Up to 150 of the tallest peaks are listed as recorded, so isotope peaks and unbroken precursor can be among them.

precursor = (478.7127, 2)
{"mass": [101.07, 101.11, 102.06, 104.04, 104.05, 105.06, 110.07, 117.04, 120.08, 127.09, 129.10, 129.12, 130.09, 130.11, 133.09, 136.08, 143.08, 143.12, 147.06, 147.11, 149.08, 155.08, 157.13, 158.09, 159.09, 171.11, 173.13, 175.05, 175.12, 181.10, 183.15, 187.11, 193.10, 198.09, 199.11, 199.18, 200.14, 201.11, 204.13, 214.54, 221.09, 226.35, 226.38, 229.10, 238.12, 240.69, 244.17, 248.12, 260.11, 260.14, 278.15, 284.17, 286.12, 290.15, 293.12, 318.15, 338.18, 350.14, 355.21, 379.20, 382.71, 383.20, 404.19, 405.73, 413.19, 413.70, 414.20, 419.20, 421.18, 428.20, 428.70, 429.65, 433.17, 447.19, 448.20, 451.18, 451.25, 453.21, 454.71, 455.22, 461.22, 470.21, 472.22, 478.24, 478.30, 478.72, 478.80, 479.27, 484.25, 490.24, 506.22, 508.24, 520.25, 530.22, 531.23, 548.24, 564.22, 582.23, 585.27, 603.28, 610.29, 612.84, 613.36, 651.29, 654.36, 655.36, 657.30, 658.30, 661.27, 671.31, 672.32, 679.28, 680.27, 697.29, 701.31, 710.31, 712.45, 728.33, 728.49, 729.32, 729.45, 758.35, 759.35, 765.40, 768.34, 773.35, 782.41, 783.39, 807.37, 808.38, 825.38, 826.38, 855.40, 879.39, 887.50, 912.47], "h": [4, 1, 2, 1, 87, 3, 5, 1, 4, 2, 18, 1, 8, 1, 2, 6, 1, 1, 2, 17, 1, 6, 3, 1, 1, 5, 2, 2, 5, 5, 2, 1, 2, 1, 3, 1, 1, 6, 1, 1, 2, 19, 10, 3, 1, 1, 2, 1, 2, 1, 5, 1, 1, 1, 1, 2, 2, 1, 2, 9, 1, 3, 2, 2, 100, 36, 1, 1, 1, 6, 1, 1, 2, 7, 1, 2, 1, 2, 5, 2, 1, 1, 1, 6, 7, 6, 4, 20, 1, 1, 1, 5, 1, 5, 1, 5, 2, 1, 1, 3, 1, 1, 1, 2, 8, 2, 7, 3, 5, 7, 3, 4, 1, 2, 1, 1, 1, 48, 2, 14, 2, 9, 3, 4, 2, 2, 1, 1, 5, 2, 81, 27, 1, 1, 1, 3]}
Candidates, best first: {"MPGYETMK": "99%"}
Formula: C41H65N9O13S2
Bond coverage: 7 of 7
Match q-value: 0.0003
Taxon: Homo sapiens
Order not fixed by the main ion series: none
Fragment matches: y7++ = 413.19 | imm. M = 104.05 | y7+ = 825.38 | y6+ = 728.33 | y7++ iso1 = 413.70 | y7+ iso1 = 826.38 | y1-H2O+ = 129.10 | y1+ = 147.11 | y3+ = 379.20 | y1-NH3+ = 130.09 | y5+ = 671.31 | internal PGYE = 447.19 | a2+ = 201.11 | p++ = 478.72 | internal PG = 155.08 | imm. Y = 136.08 | y4+ = 508.24 | internal PGYET = 548.24 | b6-H2O+ = 661.27 | y7-H2O+ = 807.37 | y2+ = 278.15 | b6+ = 679.28 | b2+ = 229.10 | imm. M iso1 = 105.06 | internal PGY = 318.15 | imm. E = 102.06 | internal GY = 221.09 | internal PG-CO = 127.09 | internal GY-CO = 193.10 | y7-H2O+ iso1 = 808.38 | y7-H2O++ = 404.19 | y7++ iso2 = 414.20 | imm. K = 101.11 | y1-H2O+ iso1 = 130.11 | internal PGYE iso1 = 448.20 | b3+ = 286.12 | y4-H2O+ = 490.24 | y6-H2O+ = 710.31 | y2-H2O+ = 260.14

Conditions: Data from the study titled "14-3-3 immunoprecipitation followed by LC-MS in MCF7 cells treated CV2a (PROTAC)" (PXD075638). Organism of origin: Homo sapiens. The study tests whether a molecular glue-based PROTAC (CV2a), linking a 14-3-3/ERα stabilizer to a VHL ligand, stabilizes the 14-3-3/ERα complex in cells. MCF7 cells were treated with vehicle (DMSO) or 10 µM CV2a for 6 or 24 h, and endogenous 14-3-3 was immunoprecipitated and its interactors were profiled by label-free LC-MS/MS. Enzyme used for proteolysis: trypsin. Fragmentation: HCD; instrument: Orbitrap Exploris 480.